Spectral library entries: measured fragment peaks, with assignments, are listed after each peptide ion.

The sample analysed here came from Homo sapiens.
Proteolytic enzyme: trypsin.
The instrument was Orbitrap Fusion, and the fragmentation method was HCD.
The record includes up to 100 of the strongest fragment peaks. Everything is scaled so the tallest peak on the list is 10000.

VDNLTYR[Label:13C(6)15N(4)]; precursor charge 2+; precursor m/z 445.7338
[120.080, 148]
[125.070, 161]
[129.102, 216]
[133.126, 120]
[136.075, 222] imm(Y)
[142.046, 114]
[142.057, 119]
[143.082, 4795]
[143.118, 208]
[149.045, 709]
[161.093, 616]
[167.056, 1527]
[167.103, 189]
[169.097, 662]
[169.134, 280]
[175.119, 1978]
[181.138, 129]
[185.127, 878] y1
[187.107, 842] a2
[200.139, 262]
[215.011, 101]
[215.102, 786] b2
[217.137, 164]
[223.064, 225]
[225.042, 533]
[228.133, 105]
[230.077, 249]
[235.108, 145]
[237.124, 220]
[244.165, 496]
[253.118, 2473]
[265.117, 211]
[267.145, 402]
[271.128, 182]
[285.156, 2338]
[299.182, 135]
[303.166, 1587]
[317.192, 158]
[324.988, 300]
[328.541, 119]
[329.145, 368] b3
[330.167, 398]
[341.014, 451]
[342.996, 535]
[348.191, 617] y2
[359.028, 10000]
[377.167, 107]
[426.195, 122]
[427.253, 323]
[429.090, 270]
[431.217, 417]
[449.239, 1713] y3
[544.313, 184] y4-H2O
[562.323, 1129] y4
[572.308, 146]
[611.290, 109]
[642.312, 125]
[646.342, 168]
[658.349, 119] y5-H2O
[659.332, 514] y5-NH3
[675.374, 208]
[676.365, 3523] y5
[756.357, 344]
[773.376, 274] y6-H2O
[774.368, 1053] y6-NH3
[790.402, 326]
[791.392, 3689] y6
[802.356, 471]
Reliability: 0.99

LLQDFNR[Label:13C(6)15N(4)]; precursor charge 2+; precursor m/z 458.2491
[120.080, 2871] imm(F)
[125.322, 607]
[129.065, 589]
[129.102, 1527]
[129.294, 548]
[130.064, 959]
[130.086, 870]
[132.081, 570]
[134.993, 844]
[136.075, 1637]
[137.117, 842]
[142.536, 702]
[142.587, 907]
[142.598, 778]
[142.631, 720]
[147.113, 1301]
[148.051, 1387]
[148.060, 1605]
[158.097, 742]
[159.091, 3179]
[163.698, 710]
[170.059, 2058]
[173.454, 1039]
[175.119, 674]
[185.127, 2451] y1
[187.835, 693]
[197.127, 740]
[199.181, 9141] a2
[201.122, 1156]
[204.135, 1366]
[205.402, 690]
[227.175, 2827] b2
[228.965, 1562]
[242.580, 941]
[281.148, 786]
[299.172, 1027] y2
[310.175, 2654]
[322.955, 1846]
[324.948, 1008]
[336.161, 767] y5-H2O++
[359.862, 822]
[366.533, 896]
[367.197, 2032]
[423.261, 2389]
[428.227, 2493] y3-H2O
[443.563, 735]
[446.239, 3669] y3
[447.237, 1190]
[480.279, 2307]
[536.343, 2295]
[561.260, 4204] y4
[641.360, 1186]
[649.427, 1808]
[657.301, 2079]
[671.313, 1940] y5-H2O
[672.300, 3560] y5-NH3
[689.325, 10000] y5
[728.341, 3799]
[752.320, 1019]
[802.406, 2788] y6
Reliability: 0.99

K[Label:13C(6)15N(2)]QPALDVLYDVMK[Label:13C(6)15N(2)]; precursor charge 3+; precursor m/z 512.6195
[120.080, 1301]
[125.508, 1327]
[130.049, 966]
[133.085, 1575]
[136.075, 3745] imm(Y)
[137.116, 1703] y1-H2O
[142.708, 1094]
[142.804, 1853]
[143.080, 1322]
[143.217, 870]
[144.665, 928]
[147.111, 1088]
[162.757, 928]
[163.753, 875]
[163.809, 1000]
[167.032, 1307]
[175.071, 1594]
[187.107, 1036]
[187.143, 1188]
[189.086, 1092]
[210.025, 3325]
[237.123, 2493]
[243.000, 1313]
[248.159, 2128]
[279.097, 1949] YD internal
[282.180, 1707] PAL internal
[286.099, 1705]
[286.166, 2141] y2
[378.166, 2612] YDV internal
[385.235, 1825] y3
[392.180, 2208] LYD internal
[397.209, 4219] PALD internal
[433.264, 1980] b4
[462.292, 2477]
[494.309, 1195]
[496.277, 1841] PALDV internal
[500.264, 3411] y4
[546.348, 1769] b5
[575.379, 2173]
[661.374, 8306] b6
[663.325, 10000] y5
[676.423, 1921]
[760.442, 4482] b7
[763.450, 2133]
[776.416, 8613]
[814.462, 2142]
[850.487, 2290]
[852.510, 1398]
Reliability: 0.99

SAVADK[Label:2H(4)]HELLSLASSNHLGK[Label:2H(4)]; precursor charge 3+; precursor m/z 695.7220
[124.347, 745]
[125.179, 677]
[129.102, 992]
[131.081, 1625] a2
[133.284, 698]
[133.763, 677]
[137.116, 742]
[142.239, 1024]
[142.304, 927]
[142.391, 791]
[151.137, 680] y1
[159.076, 2622] b2
[159.091, 751]
[160.779, 863]
[163.280, 783]
[163.361, 800]
[169.134, 4033]
[178.054, 811]
[185.129, 1190]
[189.360, 802]
[197.128, 2605]
[201.123, 1720]
[210.025, 6821]
[211.009, 6777]
[213.123, 1367]
[222.324, 776]
[242.080, 793]
[258.144, 1687] b3
[271.378, 825]
[284.160, 1860]
[379.232, 1189]
[421.262, 915]
[421.719, 2455] b8++
[458.304, 1216] y4
[464.266, 1221]
[478.258, 2683] b9++
[499.288, 1366]
[504.258, 1063]
[520.803, 1075]
[535.287, 1015]
[569.311, 1799] b11-H2O++
[622.302, 1312]
[659.383, 1637] y6
[675.958, 1053]
[693.339, 1973]
[698.375, 1506]
[729.421, 1217]
[746.278, 1011]
[746.404, 5317] y7
[810.422, 1064]
[811.463, 2062]
[816.445, 989]
[817.446, 8062] y8
[821.398, 1534]
[831.427, 1315]
[831.936, 2358]
[832.908, 2634]
[837.432, 1236]
[905.503, 1256] y17-H2O++
[913.507, 1312] y9-NH3
[914.509, 2194] y17++
[930.529, 2056] y9
[931.513, 1710]
[936.422, 2235]
[955.517, 1865] b9
[964.039, 1464] y18++
[993.433, 7798]
[1017.563, 5537] y10
[1068.587, 1284] b10
[1106.530, 2350]
[1130.651, 1132] y11
[1193.563, 10000]
[1292.621, 1536]
[1851.284, 1031]
[1927.721, 1015]
Reliability: 0.99